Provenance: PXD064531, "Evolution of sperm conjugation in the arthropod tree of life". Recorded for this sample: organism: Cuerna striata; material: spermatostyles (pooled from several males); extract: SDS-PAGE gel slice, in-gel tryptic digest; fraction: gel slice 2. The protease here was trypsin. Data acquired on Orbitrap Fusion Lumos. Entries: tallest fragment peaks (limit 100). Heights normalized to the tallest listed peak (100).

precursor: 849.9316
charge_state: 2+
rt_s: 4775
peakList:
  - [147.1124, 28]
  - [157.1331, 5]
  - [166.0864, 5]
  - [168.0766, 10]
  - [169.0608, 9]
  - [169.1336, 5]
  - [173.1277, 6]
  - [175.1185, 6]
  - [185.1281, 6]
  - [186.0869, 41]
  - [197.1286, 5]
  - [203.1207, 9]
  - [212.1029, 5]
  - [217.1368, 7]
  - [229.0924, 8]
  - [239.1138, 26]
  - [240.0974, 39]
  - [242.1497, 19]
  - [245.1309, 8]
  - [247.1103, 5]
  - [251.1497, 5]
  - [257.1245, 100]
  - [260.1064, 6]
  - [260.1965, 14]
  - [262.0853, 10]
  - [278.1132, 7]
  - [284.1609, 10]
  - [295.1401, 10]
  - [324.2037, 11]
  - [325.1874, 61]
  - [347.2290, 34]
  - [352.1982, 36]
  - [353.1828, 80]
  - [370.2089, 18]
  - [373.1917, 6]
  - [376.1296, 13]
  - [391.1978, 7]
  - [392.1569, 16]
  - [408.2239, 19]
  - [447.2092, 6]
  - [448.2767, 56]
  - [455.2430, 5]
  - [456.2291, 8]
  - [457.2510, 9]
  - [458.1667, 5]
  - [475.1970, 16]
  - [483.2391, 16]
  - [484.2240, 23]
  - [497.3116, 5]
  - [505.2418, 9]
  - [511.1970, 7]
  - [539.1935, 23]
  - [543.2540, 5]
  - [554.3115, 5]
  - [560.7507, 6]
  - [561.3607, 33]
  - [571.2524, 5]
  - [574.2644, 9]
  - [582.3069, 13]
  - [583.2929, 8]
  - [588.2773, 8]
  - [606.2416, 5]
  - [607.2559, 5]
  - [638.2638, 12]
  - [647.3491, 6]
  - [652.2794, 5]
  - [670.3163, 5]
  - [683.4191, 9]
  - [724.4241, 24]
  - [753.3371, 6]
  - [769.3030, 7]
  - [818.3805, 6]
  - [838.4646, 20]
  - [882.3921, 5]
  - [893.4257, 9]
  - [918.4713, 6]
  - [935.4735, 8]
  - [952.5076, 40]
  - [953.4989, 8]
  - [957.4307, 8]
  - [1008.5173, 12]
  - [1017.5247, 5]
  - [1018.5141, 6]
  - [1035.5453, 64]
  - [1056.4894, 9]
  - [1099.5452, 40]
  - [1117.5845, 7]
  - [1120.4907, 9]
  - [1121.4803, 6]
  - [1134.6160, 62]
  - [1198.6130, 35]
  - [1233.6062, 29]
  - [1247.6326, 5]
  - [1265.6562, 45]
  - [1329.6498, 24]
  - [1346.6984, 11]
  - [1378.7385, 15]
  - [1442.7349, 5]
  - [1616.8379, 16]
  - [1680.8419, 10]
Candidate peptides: {"QGALMVM[Oxidation]NNYLTSIK": 0.99}
Modified residues: oxidation on M7; Elemental formula: C73H123N19O23S2; Theoretical neutral mass: 1697.8481 Da; Intensity explained: 72%; Bonds covered: 13 of 14; Protein: Amine oxidase domain-containing protein (g.28406, A0A1B6GBZ3); Order not fixed by the main ion series: Q1-G2
Peak labels: 257.1245: b3, 353.1828: b4-NH3, 1035.5453: y9-CH4SO, 1134.6160: y10-CH4SO, 448.2767: y4, 1265.6562: y11-CH4SO, 186.0869: b2, 1099.5452: y9, 952.5076: y8, 240.0974: b3-NH3, 352.1982: b4-H2O, 1198.6130: y10, 347.2290: y3, 561.3607: y5, 147.1124: y1, 239.1138: b3-H2O, 1329.6498: y11, 724.4241: y6, 484.2240: b5-NH3, 539.1935: internal-M[Oxidation]NNY, 838.4646: y7, 242.1497: internal-GAL, 370.2089: b4, 483.2391: b5-H2O, 392.1569: internal-NNY, 475.1970: internal-VM[Oxidation]NN, 1378.7385: y12-CH4SO, 260.1965: y2, 376.1296: internal-M[Oxidation]NN, 582.3069: b6-H2O, 262.0853: internal-M[Oxidation]N, 168.0766: b2-H2O, 1120.4907: b10-H2O, 505.2418: internal-NNYL, 169.0608: b2-NH3, 957.4307: b9-H2O, 245.1309: internal-LM, 583.2929: b6-NH3, 229.0924: internal-NN, 391.1978: internal-NYL, 217.1368: internal-LM-CO, 278.1132: internal-NY, 1121.4803: b10-NH3, 373.1917: internal-GALM, 185.1281: internal-AL, 1442.7349: y12, 157.1331: internal-AL-CO, 247.1103: internal-VM[Oxidation]